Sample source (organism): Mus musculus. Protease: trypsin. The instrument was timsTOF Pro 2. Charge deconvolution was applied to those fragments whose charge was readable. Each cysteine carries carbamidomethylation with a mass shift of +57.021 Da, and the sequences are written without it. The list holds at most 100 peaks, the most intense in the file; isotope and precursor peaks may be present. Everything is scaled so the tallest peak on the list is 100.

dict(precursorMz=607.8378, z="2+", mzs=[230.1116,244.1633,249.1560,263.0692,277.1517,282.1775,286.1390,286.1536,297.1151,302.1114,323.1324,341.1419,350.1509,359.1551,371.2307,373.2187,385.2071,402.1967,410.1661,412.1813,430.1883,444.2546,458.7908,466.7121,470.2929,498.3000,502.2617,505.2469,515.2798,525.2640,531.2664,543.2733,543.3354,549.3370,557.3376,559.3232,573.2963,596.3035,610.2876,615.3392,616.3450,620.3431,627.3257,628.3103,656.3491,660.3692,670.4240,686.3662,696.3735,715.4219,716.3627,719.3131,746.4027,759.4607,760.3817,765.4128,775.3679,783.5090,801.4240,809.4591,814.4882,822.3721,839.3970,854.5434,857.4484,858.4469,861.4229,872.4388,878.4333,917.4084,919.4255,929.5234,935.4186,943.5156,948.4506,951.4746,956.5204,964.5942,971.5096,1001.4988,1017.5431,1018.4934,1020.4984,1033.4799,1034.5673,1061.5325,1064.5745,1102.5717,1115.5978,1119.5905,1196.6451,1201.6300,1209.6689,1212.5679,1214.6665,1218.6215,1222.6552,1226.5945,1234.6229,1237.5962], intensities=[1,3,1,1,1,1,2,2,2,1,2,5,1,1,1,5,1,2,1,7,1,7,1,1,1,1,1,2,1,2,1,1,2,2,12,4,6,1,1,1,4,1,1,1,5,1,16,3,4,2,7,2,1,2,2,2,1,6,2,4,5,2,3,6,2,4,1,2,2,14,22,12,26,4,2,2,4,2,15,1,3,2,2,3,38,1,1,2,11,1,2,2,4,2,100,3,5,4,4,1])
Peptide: VWDVRPFAPK (confidence 0.90)
Mods: none
Backbone bonds with an ion: 6 of 9
Precursor neutral mass: 1213.661 Da
Order taken from the database: P6-A8, P9-K10
Fragment assignments: 244.16 = y2 | 559.32 = y5 | 715.42 = y6 | 814.49 = y7 | 929.52 = y8 | 1115.60 = y9 | 286.15 = b2 | 656.35 = b5 | 971.51 = b8 | 943.52 = a8 | 1214.67 = precursor